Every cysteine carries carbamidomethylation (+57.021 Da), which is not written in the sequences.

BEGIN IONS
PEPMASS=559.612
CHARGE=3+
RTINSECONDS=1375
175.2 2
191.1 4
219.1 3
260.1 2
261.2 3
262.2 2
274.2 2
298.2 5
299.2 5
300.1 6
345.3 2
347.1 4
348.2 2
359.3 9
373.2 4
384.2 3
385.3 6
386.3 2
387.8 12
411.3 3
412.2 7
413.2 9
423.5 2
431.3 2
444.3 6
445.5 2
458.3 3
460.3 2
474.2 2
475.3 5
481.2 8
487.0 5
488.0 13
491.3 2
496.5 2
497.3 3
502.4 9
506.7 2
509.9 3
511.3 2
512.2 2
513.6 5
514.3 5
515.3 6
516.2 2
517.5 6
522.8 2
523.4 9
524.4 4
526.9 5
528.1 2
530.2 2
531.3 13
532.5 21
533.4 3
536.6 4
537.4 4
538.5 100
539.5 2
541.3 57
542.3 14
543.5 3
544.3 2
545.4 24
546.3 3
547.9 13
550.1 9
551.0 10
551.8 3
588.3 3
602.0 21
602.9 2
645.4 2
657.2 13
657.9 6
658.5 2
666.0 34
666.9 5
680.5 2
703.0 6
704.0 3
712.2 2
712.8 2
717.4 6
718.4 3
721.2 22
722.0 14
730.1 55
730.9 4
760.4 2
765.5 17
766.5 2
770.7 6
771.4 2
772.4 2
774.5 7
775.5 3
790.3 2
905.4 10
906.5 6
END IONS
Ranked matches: {"M(ox)AQQIDSLGPETSKR": "99%"}
Molecular formula: C68H117N21O26S
Theoretical neutral mass: 1675.8199 Da
Bond coverage: 11 of 14
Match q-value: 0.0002
Protein match: Polyribonucleotide nucleotidyltransferase (pnp, P9WI57)
Taxon: Mycobacterium tuberculosis
Neutral mass: 1675.814 Da
Ions assigned:
175.2 y1
219.1 b2
347.1 b3
359.3 y6++
387.8 y7++
475.3 b4
488.0 y9++
491.3 y4
545.4 y10++
588.3 b5
602.0 y11++
666.0 y12++
717.4 y6
718.4 y6 M+1
730.1 y13++
765.5 y14++
774.5 y7
775.5 y7 M+1
790.3 b7

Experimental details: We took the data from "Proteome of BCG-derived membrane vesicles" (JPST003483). Taxon: Mycobacterium tuberculosis variant bovis BCG. The proteomes of membrane vesicles (extracellular vesicles) from Mycobacterium bovis BCG were compared between two culture conditions: static culture in Sauton's medium, used for vaccine production, and planktonic culture in Mueller-Hinton II broth. Two samples came from each condition. The sample: strain: BCG; material: membrane vesicles; extract: SDS-PAGE in-gel tryptic digest. Proteolysis was carried out with trypsin. Mass spectrometer: LTQ Orbitrap Velos Pro. Fragment tolerance: 0.5 m/z.